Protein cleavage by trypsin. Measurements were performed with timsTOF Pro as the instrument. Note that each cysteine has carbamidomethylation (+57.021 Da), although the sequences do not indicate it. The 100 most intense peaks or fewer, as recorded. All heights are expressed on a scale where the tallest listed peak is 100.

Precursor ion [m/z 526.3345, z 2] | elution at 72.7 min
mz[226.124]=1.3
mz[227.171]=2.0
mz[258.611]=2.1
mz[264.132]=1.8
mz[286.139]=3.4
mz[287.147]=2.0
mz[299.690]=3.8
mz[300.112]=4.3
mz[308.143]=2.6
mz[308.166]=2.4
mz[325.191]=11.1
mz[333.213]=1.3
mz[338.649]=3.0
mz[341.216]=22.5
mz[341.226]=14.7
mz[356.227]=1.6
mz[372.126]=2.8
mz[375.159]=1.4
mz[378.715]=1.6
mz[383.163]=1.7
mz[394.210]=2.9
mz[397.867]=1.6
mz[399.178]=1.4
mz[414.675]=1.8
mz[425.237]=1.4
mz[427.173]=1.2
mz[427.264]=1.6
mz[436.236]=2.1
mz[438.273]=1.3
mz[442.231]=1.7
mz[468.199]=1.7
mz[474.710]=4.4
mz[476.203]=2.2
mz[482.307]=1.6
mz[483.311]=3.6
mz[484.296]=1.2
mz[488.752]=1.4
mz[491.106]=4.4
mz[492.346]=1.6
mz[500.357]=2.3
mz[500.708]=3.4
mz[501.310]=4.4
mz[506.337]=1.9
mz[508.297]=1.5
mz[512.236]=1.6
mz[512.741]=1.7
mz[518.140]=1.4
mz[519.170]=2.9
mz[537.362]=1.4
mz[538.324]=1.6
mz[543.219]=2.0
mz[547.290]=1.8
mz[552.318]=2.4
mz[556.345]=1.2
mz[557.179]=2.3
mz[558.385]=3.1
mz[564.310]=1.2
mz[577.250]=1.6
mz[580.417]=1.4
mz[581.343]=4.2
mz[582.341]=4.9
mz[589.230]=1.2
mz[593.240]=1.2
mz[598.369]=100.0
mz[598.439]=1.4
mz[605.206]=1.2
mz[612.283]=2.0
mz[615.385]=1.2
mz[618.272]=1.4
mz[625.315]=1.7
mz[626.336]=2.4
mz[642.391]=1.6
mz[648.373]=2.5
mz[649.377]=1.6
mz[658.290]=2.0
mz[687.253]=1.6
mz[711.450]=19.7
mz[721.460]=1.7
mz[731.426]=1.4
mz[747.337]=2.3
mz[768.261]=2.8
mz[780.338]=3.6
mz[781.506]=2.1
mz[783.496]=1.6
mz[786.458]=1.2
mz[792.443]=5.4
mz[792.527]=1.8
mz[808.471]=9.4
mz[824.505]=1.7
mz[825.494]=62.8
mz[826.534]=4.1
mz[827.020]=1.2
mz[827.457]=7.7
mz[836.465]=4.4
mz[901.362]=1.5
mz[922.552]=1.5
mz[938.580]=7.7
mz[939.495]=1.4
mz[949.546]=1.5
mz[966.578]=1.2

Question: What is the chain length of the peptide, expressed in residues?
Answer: The peptide is 9 residues long.

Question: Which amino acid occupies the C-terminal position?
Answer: Arginine, R.

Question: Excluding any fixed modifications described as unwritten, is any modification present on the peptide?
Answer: No, none to report.

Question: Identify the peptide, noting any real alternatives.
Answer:
#1 LLNLPQVVR: 99%

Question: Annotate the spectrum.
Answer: 501.310 (y4); 598.369 (y5); 299.690 (y5(2+)); 711.450 (y6); 356.227 (y6(2+)); 825.494 (y7); 938.580 (y8); 227.171 (b2); 341.216 (b3); 484.296 (y4-NH3); 581.343 (y5-NH3); 808.471 (y7-NH3); 438.273 (int. LNLP)

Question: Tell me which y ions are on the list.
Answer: y4, y5, y6, y7 and y8.

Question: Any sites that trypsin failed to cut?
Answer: None present.

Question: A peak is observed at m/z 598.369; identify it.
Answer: m/z: 598.369 | Ion: y5 | Description: the last 5 residues (PQVVR), charge 1+